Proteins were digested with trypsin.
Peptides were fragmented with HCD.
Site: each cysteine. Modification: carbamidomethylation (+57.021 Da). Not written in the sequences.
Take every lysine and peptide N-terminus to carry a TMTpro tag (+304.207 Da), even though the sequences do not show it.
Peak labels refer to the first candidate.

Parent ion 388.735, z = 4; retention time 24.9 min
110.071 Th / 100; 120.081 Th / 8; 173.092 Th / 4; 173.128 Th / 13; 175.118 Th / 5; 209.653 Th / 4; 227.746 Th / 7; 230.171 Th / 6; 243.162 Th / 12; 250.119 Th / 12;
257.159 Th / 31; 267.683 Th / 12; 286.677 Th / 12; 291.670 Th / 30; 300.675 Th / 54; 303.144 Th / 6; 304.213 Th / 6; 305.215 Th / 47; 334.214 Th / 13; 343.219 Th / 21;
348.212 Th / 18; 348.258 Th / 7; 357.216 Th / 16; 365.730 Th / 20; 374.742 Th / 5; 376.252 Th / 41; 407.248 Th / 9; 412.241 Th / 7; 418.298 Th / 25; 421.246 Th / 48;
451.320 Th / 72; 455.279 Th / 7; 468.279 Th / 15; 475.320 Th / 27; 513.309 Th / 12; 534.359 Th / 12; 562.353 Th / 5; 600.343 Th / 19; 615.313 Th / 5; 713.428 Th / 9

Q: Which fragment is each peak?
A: 110.07 (imm H), 257.16 (b2(2+)), 291.67 (b3-H2O(2+)), 300.68 (b3(2+)), 305.22 (intact tag), 348.21 (b4-H2O(2+)), 348.26 (a1), 357.22 (b4(2+)), 376.25 (b1), 412.24 (b5-H2O(2+)), 421.25 (b5(2+)), 451.32 (y1), 468.28 (y5-NH3(2+)), 513.31 (b2), 534.36 (y2-CH4SO), 600.34 (b3), 713.43 (b4)

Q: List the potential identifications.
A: AHSIQIM[Oxidation]K
Posterior probability: 99%
Not ruled out: none close

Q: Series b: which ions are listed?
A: b1, b2, b3, b4 and b5.